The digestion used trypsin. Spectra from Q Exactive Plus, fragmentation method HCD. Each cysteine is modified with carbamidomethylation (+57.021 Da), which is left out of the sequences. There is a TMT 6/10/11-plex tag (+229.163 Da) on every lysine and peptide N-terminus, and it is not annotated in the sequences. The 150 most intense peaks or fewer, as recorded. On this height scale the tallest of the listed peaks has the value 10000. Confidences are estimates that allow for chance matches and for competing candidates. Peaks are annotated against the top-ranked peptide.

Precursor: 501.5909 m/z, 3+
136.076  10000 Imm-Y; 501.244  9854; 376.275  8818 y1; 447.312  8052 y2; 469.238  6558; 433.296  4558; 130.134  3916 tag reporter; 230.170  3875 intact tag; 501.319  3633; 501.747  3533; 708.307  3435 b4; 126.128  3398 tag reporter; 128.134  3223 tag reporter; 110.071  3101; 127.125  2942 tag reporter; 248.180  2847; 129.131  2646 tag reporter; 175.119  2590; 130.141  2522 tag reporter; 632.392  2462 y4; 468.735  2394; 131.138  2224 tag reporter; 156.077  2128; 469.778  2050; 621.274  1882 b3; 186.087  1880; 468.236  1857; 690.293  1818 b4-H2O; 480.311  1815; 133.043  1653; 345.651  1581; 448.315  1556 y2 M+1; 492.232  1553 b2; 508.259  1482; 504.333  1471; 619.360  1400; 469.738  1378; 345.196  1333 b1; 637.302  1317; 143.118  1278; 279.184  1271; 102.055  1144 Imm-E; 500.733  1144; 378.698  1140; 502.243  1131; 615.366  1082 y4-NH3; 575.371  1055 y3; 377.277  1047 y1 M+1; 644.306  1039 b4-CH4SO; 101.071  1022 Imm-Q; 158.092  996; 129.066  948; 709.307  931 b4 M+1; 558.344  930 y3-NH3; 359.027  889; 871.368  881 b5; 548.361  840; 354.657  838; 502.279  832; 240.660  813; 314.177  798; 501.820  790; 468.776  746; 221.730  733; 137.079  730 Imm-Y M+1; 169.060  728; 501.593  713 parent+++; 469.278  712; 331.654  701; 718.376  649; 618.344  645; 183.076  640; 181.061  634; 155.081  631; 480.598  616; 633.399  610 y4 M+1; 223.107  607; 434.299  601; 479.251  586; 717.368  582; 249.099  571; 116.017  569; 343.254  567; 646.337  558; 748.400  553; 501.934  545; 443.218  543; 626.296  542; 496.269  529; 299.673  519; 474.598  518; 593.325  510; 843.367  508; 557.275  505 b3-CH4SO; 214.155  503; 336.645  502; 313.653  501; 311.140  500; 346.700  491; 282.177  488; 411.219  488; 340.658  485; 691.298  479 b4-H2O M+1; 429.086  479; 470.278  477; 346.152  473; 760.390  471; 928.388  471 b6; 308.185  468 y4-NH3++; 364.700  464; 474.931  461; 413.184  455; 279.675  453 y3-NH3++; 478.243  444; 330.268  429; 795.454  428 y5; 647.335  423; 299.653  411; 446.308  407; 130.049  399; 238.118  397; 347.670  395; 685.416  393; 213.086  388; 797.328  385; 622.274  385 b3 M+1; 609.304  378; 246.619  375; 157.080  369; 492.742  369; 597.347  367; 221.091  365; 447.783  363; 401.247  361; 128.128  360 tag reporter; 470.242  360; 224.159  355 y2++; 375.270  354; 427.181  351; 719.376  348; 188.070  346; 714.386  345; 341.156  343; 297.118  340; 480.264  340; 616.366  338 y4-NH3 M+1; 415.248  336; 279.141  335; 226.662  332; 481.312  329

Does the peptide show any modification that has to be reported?
Yes. Present: oxidation on M2.

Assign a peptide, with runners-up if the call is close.
DM[+15.9949]ESYGQAK 99%

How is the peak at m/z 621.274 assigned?
m/z 621.274 is due to b3, that is, the first 3 residues (DME), charge 1+.